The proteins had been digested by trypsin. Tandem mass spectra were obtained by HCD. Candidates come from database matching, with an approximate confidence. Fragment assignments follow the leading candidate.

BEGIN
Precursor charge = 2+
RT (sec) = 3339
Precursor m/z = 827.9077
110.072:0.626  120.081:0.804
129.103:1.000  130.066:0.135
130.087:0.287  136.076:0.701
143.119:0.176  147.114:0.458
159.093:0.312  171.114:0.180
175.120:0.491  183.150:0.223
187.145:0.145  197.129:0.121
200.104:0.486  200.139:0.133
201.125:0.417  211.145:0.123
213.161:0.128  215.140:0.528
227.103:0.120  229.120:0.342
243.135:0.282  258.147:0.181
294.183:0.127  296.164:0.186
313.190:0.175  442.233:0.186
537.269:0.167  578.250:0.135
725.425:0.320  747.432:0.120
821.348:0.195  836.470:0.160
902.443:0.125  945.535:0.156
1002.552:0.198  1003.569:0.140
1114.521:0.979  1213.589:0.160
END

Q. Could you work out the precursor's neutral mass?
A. Subtract 1.00728 from the m/z and multiply the result by 2: 1653.801 Da.

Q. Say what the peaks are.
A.
m/z 129.103: y1-H2O
m/z 1114.521: y9
m/z 120.081: imm(F)
m/z 110.072: imm(H)
m/z 215.140: a2
m/z 200.104: internal AQ
m/z 147.114: y1
m/z 130.087: y1-NH3
m/z 243.135: b2
m/z 296.164: b3-H2O
m/z 442.233: b4
m/z 313.190: internal IAQ
m/z 537.269: y4
m/z 1213.589: y10
m/z 294.183: y2
m/z 902.443: y7
m/z 197.129: internal VP

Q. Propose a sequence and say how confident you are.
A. EIAQVPDEHVNEFK
Assignment confidence: very strong
Close rivals: none

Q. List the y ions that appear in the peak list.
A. y1, y2, y4, y7, y9 and y10.

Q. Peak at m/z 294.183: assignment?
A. At m/z 294.183: y2, corresponding to the last 2 residues (FK), charge 1+.

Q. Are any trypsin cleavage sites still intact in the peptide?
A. No, none.